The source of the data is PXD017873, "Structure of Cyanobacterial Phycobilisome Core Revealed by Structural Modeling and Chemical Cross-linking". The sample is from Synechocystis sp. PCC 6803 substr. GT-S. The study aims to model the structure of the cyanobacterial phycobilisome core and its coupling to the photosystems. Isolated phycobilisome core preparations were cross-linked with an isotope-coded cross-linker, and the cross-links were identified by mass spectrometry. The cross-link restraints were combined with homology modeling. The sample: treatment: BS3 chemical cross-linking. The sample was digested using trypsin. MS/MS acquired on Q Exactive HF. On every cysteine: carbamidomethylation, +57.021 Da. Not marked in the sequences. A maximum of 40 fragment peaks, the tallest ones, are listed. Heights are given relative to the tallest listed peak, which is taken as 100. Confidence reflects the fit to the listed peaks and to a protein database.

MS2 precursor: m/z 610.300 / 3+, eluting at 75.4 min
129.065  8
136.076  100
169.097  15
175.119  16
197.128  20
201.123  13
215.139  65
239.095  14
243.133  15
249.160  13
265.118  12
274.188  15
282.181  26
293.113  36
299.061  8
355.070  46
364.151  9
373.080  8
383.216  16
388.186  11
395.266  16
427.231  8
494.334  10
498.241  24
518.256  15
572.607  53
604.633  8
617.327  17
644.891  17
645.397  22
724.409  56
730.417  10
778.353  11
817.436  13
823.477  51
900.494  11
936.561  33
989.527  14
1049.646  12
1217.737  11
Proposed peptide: unassigned